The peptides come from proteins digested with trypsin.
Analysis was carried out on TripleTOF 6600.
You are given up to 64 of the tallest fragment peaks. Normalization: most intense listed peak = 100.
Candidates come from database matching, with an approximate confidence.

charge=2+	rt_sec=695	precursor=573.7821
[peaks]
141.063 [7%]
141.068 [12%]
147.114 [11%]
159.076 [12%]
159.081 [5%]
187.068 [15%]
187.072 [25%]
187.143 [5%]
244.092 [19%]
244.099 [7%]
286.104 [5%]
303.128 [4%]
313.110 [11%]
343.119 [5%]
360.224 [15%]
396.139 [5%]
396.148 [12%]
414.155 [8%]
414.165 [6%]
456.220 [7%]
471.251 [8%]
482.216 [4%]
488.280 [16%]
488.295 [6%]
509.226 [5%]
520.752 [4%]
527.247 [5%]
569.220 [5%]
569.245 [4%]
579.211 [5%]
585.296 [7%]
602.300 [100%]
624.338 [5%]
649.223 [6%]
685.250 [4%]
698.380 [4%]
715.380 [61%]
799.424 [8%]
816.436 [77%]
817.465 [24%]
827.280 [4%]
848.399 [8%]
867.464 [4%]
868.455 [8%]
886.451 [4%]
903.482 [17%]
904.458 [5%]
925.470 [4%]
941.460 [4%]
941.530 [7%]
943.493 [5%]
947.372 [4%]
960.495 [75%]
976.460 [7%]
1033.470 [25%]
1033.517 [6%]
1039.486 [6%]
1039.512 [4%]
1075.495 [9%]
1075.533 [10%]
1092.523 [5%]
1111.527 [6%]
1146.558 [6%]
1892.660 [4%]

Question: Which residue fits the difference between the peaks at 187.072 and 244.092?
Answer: The spacing of 57.020 matches glycine (G), whose residue mass is 57.021.

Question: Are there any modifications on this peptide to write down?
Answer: No, none to report.

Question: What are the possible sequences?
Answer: ADGSTINQNVK - 99%

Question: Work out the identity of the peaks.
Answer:
| m/z | ion |
|---|---|
| 147.114 | y_1 |
| 159.076 | a_2 |
| 187.072 | b_2 |
| 244.092 | b_3 |
| 313.110 | b_4-H2O |
| 360.224 | y_3 |
| 414.165 | b_5-H2O |
| 456.220 | int. NQNV |
| 471.251 | y_4-NH3 |
| 488.280 | y_4 |
| 527.247 | b_6-H2O |
| 585.296 | y_5-NH3 |
| 698.380 | y_6-NH3 |
| 799.424 | y_7-NH3 |
| 886.451 | y_8-NH3 |
| 903.482 | y_8 |
| 943.493 | y_9-NH3 |
| 960.495 | y_9 |
| 1075.533 | y_10 |

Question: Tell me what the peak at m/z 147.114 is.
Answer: m/z: 147.114 | Ion: y_1 | Description: the last residue (K), charge 1+

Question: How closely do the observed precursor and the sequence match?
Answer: -15.7 ppm, based on a calculated m/z of 573.7911.